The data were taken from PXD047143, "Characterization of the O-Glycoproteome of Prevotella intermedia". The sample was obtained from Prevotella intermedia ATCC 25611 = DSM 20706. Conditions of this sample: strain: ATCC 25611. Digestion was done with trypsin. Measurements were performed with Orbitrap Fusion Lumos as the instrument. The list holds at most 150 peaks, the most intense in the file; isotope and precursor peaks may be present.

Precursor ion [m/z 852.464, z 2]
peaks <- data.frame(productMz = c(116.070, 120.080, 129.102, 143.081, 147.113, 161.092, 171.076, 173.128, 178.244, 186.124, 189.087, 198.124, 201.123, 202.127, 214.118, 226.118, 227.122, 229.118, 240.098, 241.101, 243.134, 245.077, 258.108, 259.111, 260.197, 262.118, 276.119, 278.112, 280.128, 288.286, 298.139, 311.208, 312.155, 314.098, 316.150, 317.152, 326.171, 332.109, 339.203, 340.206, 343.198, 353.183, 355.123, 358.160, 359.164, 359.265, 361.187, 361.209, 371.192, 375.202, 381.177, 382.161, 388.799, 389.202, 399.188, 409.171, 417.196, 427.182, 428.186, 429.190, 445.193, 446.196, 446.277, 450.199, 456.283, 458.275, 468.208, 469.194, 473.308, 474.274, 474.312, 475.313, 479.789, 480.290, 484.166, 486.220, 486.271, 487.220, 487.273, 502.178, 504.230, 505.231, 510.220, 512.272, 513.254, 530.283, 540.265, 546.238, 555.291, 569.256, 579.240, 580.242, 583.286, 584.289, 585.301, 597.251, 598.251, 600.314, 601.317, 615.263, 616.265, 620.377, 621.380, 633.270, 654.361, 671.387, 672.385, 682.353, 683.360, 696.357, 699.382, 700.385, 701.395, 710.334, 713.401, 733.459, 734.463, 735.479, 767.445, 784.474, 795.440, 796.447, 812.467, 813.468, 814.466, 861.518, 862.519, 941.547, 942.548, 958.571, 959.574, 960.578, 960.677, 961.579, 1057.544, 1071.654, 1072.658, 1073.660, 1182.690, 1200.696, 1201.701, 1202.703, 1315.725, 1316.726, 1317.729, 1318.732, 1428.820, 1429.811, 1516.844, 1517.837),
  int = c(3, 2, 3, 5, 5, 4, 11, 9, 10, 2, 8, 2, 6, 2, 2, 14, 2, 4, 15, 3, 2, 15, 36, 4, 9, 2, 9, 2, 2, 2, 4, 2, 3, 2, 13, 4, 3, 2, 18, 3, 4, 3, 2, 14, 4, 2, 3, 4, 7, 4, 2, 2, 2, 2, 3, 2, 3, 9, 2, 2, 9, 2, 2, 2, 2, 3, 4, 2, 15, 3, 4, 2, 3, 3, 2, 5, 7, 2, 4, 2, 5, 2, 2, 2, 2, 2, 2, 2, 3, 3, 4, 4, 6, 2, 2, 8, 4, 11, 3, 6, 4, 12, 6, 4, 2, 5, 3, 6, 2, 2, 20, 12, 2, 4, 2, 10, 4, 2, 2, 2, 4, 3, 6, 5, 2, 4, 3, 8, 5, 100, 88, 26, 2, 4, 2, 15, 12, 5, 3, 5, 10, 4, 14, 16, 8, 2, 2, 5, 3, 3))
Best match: STSLDELPQLFNVLK
Confidence: confident
Elemental formula: C77H126N18O25; Explained intensity: 76%; Bond coverage: 13 of 14; Observed mass: 1702.913 Da; Residues the ladder does not order: S1-T2
What each peak is:
F immonium	120.08
y1-18	129.10
y1	147.11
a2	161.09
b2-18	171.08
SL-28 internal	173.13
NV-28 internal	186.12
b2	189.09
PQ-28 internal	198.12
SL internal	201.12
SL internal iso1	202.13
NV internal	214.12
PQ internal	226.12
PQ internal iso1	227.12
LD internal	229.12
EL internal	243.13
DE internal	245.08
b3-18	258.11
b3-18 iso1	259.11
y2	260.20
FN internal	262.12
b3	276.12
SLD-18 internal	298.14
SLD internal	316.15
SLD internal iso1	317.15
LPQ internal	339.20
LPQ internal iso1	340.21
LDE internal	358.16
LDE internal iso1	359.16
y3	359.27
FNV internal	361.19
a4	361.21
b4-18	371.19
LFN internal	375.20
b4	389.20
TSLD internal	417.20
SLDE internal	445.19
SLDE internal iso1	446.20
y4-17	456.28
y4	473.31
LFNV internal	474.27
y4 iso1	474.31
y4 iso2	475.31
y8^2	479.79
y8^2 iso1	480.29
b5-18	486.22
PQLF internal	486.27
b5-18 iso1	487.22
PQLF internal iso1	487.27
b5	504.23
b5 iso1	505.23
PQLFN internal	600.31
PQLFN internal iso1	601.32
b6-18	615.26
b6-18 iso1	616.27
y5	620.38
y5 iso1	621.38
b6	633.27
PQLFNV internal	699.38
PQLFNV internal iso1	700.39
y6	733.46
y6 iso1	734.46
y7	861.52
y7 iso1	862.52
y8-17	941.55
y8-17 iso1	942.55
y8	958.57
y8 iso1	959.57
y8 iso2	960.58
y8 iso3	961.58
y9	1071.65
y9 iso1	1072.66
y9 iso2	1073.66
y10-18	1182.69
y10	1200.70
y11	1315.73
y11 iso1	1316.73
y11 iso2	1317.73
y11 iso3	1318.73
y12	1428.82